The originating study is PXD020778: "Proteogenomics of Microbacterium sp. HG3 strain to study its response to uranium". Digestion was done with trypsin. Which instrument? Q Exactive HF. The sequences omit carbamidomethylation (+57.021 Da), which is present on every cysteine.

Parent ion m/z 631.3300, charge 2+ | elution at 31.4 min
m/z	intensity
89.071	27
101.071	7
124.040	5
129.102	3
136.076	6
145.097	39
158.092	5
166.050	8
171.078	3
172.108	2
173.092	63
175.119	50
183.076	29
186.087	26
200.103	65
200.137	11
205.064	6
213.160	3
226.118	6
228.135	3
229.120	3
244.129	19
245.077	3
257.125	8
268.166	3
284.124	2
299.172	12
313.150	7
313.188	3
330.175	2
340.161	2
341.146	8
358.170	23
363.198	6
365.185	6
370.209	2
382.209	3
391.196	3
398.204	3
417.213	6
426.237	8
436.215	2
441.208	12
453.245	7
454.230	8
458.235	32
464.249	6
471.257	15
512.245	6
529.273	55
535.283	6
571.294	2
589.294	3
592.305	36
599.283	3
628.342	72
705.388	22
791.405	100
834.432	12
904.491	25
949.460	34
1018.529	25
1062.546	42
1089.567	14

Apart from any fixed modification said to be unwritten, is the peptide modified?
Negative.

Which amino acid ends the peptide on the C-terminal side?
That is arginine (R).

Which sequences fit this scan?
TAANLYVAPADR (prob. 0.99)

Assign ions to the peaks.
175.119 = y1 +R; 458.235 = y4 +PAD; 529.273 = y5 +A; 628.342 = y6 +V; 791.405 = y7 +Y; 904.491 = y8 +L; 1018.529 = y9 +N; 1089.567 = y10 +A; 173.092 = b2 +TA; 244.129 = b3 +A; 358.170 = b4 +N; 471.257 = b5 +L; 158.092 = y1-NH3; 441.208 = y4-NH3; 512.245 = y5-NH3; 226.118 = b3-H2O; 340.161 = b4-H2O; 341.146 = b4-NH3; 453.245 = b5-H2O; 454.230 = b5-NH3; 145.097 = a2; 330.175 = a4; 186.087 = internal-AN; 228.135 = internal-NL; 257.125 = internal-AAN; 268.166 = internal-VAP; 284.124 = internal-PAD; 299.172 = internal-ANL; 370.209 = internal-AANL; 391.196 = internal-NLY; 136.076 = Imm-Y

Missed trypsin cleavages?
No missed cleavages.